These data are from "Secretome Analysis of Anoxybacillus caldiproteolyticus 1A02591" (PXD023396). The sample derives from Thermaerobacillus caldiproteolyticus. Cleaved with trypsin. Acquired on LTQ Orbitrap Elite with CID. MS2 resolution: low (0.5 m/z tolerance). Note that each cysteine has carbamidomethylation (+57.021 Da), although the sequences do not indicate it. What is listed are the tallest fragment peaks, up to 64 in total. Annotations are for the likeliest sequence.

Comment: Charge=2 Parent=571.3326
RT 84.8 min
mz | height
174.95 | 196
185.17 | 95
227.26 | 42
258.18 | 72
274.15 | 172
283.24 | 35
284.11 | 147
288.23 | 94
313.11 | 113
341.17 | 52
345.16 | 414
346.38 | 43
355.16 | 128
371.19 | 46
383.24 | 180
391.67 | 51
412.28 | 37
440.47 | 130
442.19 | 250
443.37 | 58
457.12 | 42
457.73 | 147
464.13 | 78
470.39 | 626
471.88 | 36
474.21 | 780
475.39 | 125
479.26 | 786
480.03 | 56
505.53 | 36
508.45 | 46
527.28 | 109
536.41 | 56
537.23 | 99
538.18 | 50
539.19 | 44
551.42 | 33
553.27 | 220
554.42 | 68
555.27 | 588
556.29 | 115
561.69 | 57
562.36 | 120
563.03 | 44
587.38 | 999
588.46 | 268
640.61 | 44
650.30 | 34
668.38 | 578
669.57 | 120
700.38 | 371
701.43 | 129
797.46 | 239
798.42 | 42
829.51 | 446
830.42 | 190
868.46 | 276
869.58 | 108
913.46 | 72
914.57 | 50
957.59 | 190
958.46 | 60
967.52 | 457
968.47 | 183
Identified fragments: 174.95: y1, 274.15: y2, 345.16: y3, 474.21: y4, 587.38: y5, 700.38: y6, 829.51: y7, 957.59: y8, 479.26: y8^2+, 185.17: b2, 313.11: b3, 442.19: b4, 555.27: b5, 668.38: b6, 797.46: b7, 868.46: b8, 967.52: b9, 457.12: y4-NH3, 470.39: y8-H2O^2+, 537.23: b5-H2O, 650.30: b6-H2O, 562.36: p-H2O^2+, 443.37: b4 13C, 475.39: y4 13C, 556.29: b5 13C, 588.46: y5 13C, 669.57: b6 13C, 701.43: y6 13C, 798.42: b7 13C, 830.42: y7 13C, 869.58: b8 13C, 958.46: y8 13C, 968.47: b9 13C
Possible peptides: {"ALQEILEAVR": "99%"}
PTMs: none | Formula: C50H88N14O16 | Theoretical neutral mass: 1140.6503 Da | Backbone bonds with an ion: 8 of 9 | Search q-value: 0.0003 | From protein: Ribonuclease R (rnr, A0A7V9Z7X9) | Species: Thermaerobacillus caldiproteolyticus | Observed mass: 1140.651 Da | Residues whose order the peaks leave open: A1-L2